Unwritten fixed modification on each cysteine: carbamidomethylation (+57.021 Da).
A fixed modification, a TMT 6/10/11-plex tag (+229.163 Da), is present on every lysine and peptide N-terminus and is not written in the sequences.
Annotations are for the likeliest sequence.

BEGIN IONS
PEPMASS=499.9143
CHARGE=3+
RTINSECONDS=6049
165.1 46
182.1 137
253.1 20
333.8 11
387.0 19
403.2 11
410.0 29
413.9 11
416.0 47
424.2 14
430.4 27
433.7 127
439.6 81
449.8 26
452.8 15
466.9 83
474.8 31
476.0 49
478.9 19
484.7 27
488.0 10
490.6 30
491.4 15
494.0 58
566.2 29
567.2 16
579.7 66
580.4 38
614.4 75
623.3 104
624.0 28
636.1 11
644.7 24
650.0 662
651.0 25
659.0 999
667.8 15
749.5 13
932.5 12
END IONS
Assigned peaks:
  182.1 y_1 +Y
  253.1 y_2 +A
  566.2 y_5 +PES
  932.5 b_5
  466.9 b_5 2+
  579.7 b_7 2+ +PE
  623.3 b_8 2+ +S
  659.0 b_9 2+ +A
  439.6 b_9 3+
  614.4 b_8-H2O 2+
  650.0 b_9-H2O 2+
  433.7 b_9-H2O 3+
  494.0 precursor-H2O 3+
First choice: WIHEHPESAY [99%]
Modifications: only the fixed ones
Molecular formula: C67[13C]4H97N16[15N]O19
Matched intensity: 80%
Bonds covered: 4 of 9
From protein: Glycogen debranching enzyme (Agl, A6HVA9)
Location: 227-236
Termini: one end was not made by the enzyme
Order not shown by the fragments: W1-H5, P6-E7

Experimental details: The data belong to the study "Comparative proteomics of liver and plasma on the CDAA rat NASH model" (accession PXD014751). Biological source: Rattus norvegicus. Sample details: strain: Han Wistar (RjHan:WI); time: 12 weeks on diet; diet: CDAA and CSAA animals mixed in one TMT plex. Digestion was done with trypsin. Instrument: Orbitrap Fusion Lumos (fragmentation by CID). Fragment masses are of low resolution, good to about 0.5 m/z.